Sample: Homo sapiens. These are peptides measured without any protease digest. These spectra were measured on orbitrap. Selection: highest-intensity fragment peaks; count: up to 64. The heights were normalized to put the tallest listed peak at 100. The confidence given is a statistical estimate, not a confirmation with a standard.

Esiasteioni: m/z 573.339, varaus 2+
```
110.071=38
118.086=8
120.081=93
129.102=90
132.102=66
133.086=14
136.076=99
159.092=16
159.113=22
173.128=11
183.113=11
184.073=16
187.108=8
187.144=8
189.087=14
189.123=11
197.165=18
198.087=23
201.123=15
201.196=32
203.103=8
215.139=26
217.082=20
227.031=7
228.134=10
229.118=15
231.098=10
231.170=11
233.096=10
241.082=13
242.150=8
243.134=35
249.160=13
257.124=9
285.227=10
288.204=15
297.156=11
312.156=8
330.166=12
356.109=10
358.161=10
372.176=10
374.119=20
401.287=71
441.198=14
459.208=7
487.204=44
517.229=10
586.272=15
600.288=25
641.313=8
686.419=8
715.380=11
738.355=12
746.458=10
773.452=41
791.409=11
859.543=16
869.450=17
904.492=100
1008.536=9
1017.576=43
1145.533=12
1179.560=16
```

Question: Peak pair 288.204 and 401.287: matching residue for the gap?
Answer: A gap of 113.083 fits leucine or isoleucine (L/I), residue mass 113.084.

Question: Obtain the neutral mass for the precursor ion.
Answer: M = (m/z − 1.00728) × 2 = 1144.663 Da.

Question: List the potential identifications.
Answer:
- KLMSLGDIRL - secure

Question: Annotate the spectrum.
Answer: {"904.492": "y8", "401.287": "y3", "132.102": "y1", "1017.576": "y9", "773.452": "y7", "288.204": "y2", "686.419": "y6"}

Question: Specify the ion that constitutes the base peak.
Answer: At m/z 904.492: y8, corresponding to the last 8 residues (MSLGDIRL), charge 1+.